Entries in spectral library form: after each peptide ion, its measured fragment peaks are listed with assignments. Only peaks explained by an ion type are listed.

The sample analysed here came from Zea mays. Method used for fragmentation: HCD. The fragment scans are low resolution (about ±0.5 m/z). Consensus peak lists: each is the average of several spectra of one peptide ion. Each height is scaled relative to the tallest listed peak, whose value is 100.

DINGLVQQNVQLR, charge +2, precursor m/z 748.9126
* [201.16,55%] (a2+)
* [288.26,17%] (y2+)
* [495.43,7%] (b5-H2O+)
* [757.54,45%] (y6+)
* [758.55,19%] (y6+ iso1)
* [851.57,5%] (b8-NH3+)
* [868.53,22%] (b8+)
* [869.57,10%] (b8+ iso1)
* [885.58,100%] (y7+)
* [886.57,56%] (y7+ iso1)
* [984.65,97%] (y8+)
* [985.64,66%] (y8+ iso1)
* [1097.71,12%] (y9+)
Posterior probability: 99%

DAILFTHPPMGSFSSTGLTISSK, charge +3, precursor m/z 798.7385
* [147.14,23%] (y1+)
* [159.11,62%] (a2+)
* [187.15,66%] (b2+)
* [234.18,23%] (y2+)
* [272.22,24%] (a3+)
* [300.22,100%] (b3+)
* [321.25,63%] (y3+)
* [413.33,24%] (b4+)
* [434.36,24%] (y4+)
* [535.42,41%] (y5+)
* [536.43,16%] (y5+ iso1)
* [648.45,23%] (y6+)
* [705.53,65%] (y7+)
* [706.56,22%] (y7+ iso1)
* [806.57,48%] (y8+)
* [807.60,25%] (y8+ iso1)
* [858.63,20%] (y17-H2O++)
* [867.61,16%] (y17++ or a8+)
* [893.60,48%] (y9+)
* [894.59,23%] (y9+ iso1)
* [895.62,29%] (b8+)
* [963.54,18%] (y10-NH3+)
* [980.61,70%] (y10+)
* [981.66,23%] (y10+ iso1)
* [991.77,46%] (y19++)
* [1048.35,67%] (y20++)
* [1127.64,22%] (y11+)
* [1249.68,24%] (b12-H2O+)
* [1250.75,16%] (b12-H2O+ iso1)
* [1499.85,18%] (y15+)
* [1596.90,59%] (y16+)
* [1597.85,39%] (y16+ iso1)
Posterior probability: 99%

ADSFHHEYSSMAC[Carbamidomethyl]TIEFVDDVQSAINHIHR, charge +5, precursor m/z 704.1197
* [175.12,35%] (y1+)
* [187.18,28%] (b2+)
* [312.24,44%] (y2+)
* [425.35,22%] (y3+)
* [494.46,16%] (b8++)
* [538.49,25%] (y9++)
* [562.46,28%] (y4+)
* [581.58,70%] (b10++)
* [645.65,33%] (y11++)
* [647.01,73%] (b11++)
* [676.50,51%] (y5+)
* [677.45,22%] (y5+ iso1)
* [682.57,100%] (b12++)
* [752.68,56%] (y13++)
* [762.62,27%] (b13++)
* [789.57,36%] (y6+)
* [813.12,25%] (b14++)
* [824.45,19%] (b7+)
* [826.26,61%] (y14++)
* [860.59,40%] (y7+)
* [861.60,19%] (y7+ iso1)
* [890.84,88%] (y15++)
* [934.21,19%] (b16++)
* [947.63,78%] (y8+)
* [948.62,37%] (y8+ iso1)
* [987.50,17%] (b8+)
* [1058.64,16%] (y9-NH3+)
* [1075.67,56%] (y9+)
* [1076.65,31%] (y9+ iso1)
* [1143.53,19%] (b10-H2O+)
* [1363.64,22%] (b12+)
Posterior probability: 99%

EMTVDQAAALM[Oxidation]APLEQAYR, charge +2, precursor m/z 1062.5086
* [136.05,24%] (imm Y)
* [175.15,23%] (y1+)
* [244.12,19%] (b2-NH3+)
* [338.27,12%] (y2+)
* [344.20,32%] (b3-H2O+)
* [362.23,18%] (b3+)
* [409.28,51%] (y3+)
* [443.25,24%] (b4-H2O+)
* [537.42,26%] (y4+)
* [666.44,14%] (y5+)
* [757.42,35%] (b7-H2O+)
* [758.49,13%] (b7-H2O+ iso1)
* [775.44,15%] (b7+)
* [828.51,16%] (b8-H2O+)
* [859.60,14%] (y7-NH3+)
* [876.54,100%] (y7+)
* [877.55,28%] (y7+ iso1)
* [882.07,18%] (y16++)
* [899.49,13%] (b9-H2O+)
* [917.44,13%] (b9+)
* [947.60,90%] (y8+)
* [948.59,29%] (y8+ iso1)
* [1030.65,63%] (b10+)
* [1031.64,18%] (b10+ iso1)
* [1094.62,71%] (y9+)
* [1095.63,24%] (y9+ iso1)
* [1207.68,49%] (y10+)
* [1208.74,18%] (y10+ iso1)
* [1278.67,69%] (y11+)
* [1279.75,24%] (y11+ iso1)
* [1349.79,63%] (y12+)
* [1350.81,23%] (y12+ iso1)
* [1420.88,27%] (y13+)
* [1421.79,18%] (y13+ iso1)
* [1663.94,16%] (y15+)
Posterior probability: 99%

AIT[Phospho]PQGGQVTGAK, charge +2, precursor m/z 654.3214
* [129.14,22%] (y1-H2O+)
* [147.09,21%] (y1+)
* [157.14,64%] (a2+)
* [185.09,35%] (b2+)
* [218.12,11%] (y2+)
* [268.15,35%] (b3-H3PO4+)
* [275.16,17%] (y3+)
* [366.17,23%] (b3+)
* [367.33,8%] (b3+ iso1)
* [376.24,24%] (y4+)
* [471.93,49%] (y10++)
* [475.38,12%] (y5+)
* [513.43,100%] (y11-H3PO4++)
* [569.83,10%] (y12-H3PO4++)
* [586.28,7%] (y6-NH3+)
* [605.48,53%] (precursor-H3PO4++)
* [660.39,14%] (y7+)
* [717.44,93%] (y8+)
* [718.35,8%] (y8+ iso1)
* [735.40,8%] (b8-H3PO4+)
* [827.48,9%] (y9-H2O+)
* [828.42,18%] (y9-NH3+)
* [829.41,10%] (y9-NH3+ iso1)
* [845.46,21%] (y9+)
* [846.61,7%] (y9+ iso1)
* [942.55,67%] (y10+)
* [943.59,30%] (y10+ iso1)
* [1025.61,17%] (y11-H3PO4+)
* [1026.59,9%] (y11-H3PO4+ iso1)
Posterior probability: 99%